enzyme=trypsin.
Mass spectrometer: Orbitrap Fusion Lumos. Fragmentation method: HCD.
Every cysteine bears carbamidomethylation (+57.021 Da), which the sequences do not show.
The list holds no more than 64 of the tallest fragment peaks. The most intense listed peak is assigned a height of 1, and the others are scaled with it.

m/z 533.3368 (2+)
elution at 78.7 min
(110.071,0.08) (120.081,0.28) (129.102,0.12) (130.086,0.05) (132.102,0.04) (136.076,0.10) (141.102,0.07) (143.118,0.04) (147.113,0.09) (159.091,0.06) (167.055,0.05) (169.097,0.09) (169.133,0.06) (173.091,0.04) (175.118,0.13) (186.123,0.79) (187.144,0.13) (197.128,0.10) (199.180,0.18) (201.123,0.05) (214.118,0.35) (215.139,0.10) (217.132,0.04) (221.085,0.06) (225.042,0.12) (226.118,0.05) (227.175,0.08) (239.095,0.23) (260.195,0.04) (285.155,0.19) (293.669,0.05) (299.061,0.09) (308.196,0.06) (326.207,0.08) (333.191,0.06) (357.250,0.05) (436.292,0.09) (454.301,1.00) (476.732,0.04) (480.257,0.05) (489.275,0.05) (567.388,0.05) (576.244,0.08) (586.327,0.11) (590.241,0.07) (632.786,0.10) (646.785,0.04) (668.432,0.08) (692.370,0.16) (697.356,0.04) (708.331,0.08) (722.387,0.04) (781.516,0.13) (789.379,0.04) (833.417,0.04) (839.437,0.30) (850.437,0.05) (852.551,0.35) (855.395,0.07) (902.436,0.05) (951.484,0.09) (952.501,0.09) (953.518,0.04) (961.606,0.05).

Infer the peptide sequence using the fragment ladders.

The neutral mass is 1064.659 Da for the 2+ precursor at m/z 533.3368.

y series (read from the C-terminus; start 19.018, water plus a proton):
y1 147.113: +128.095 = K
y2 260.195: +113.082 = L/I
y3 357.250: +97.055 = P
y4 454.301: +97.051 = P
y5 567.388: +113.087 = L/I
y6 668.432: +101.044 = T
y7 781.516: +113.084 = L/I
y8 852.551: +71.035 = A
Interval from the last y ion to the full peptide (MH+): 213.12 = a gap that could be G + R, or N + V

b series, N-terminal residue first, counted from a proton (1.007):
b2 214.118: +213.111 = a gap that could be G + R, or N + V
b3 285.155: +71.037 = A

So far the sequence reads <213.111>ALTLPPLK, with masses in place of the unread parts. L is written for L/I.

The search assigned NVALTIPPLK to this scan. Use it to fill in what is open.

213.111 Da is NV, whose residues add up to 213.111.
Its calculated mass is 1064.659 Da, and the precursor gives 1064.659.

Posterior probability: 99%
What each peak is: y1-H2O 129.102; y1-NH3 130.086; y1 147.113; a2 186.123; int LT-CO 187.144; int LT-H2O 197.128; b2 214.118; int LT 215.139; y2 260.195; b3 285.155; int IPP 308.196; y6-NH3²⁺ 326.207; y3 357.250; y4-H2O 436.292; y4 454.301; y5 567.388; y6 668.432; y7 781.516; y8 852.551